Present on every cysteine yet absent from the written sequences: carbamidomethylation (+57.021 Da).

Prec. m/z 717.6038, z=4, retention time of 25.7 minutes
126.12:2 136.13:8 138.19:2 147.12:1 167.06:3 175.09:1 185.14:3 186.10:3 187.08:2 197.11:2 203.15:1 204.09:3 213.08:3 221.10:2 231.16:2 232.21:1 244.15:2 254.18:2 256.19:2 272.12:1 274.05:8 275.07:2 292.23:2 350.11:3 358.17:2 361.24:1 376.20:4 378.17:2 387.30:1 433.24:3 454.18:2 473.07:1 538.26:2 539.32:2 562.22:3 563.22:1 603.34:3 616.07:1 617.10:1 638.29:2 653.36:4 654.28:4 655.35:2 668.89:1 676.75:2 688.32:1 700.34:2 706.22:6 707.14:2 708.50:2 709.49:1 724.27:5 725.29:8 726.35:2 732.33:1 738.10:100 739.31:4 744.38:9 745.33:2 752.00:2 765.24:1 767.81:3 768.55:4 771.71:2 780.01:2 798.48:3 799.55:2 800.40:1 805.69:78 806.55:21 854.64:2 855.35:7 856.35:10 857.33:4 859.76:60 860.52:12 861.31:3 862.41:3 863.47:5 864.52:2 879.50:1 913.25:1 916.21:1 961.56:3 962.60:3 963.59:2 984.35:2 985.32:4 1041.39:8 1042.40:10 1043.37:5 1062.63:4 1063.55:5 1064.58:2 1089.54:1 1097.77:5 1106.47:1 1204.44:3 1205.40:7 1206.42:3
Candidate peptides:
  GQTAEGSIDHVYTGSGYRIRDSELQK	85%
  something else	15%
Modifications: none
Precursor mass error: +0.5 ppm
From protein: Ankyrin repeat domain-containing protein 20B (ANKRD20A8P, Q5CZ79)
Protein positions: 11-36
Protein's organism: Homo sapiens
Neutral mass: 2866.386 Da
Peak identities:
136.13  immonium Y
186.10  b2
358.17  b4
744.38  b8
745.33  b8 iso1
805.69  y14^2+
1062.63  y18^2+

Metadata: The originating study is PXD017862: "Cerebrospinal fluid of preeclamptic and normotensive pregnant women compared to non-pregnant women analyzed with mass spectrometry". The sample was obtained from Homo sapiens. Sample details: material: cerebrospinal fluid. Proteolysis: trypsin. Data were collected with HCD fragmentation on Orbitrap Fusion Lumos. The fragment scans are low resolution (about ±0.5 m/z).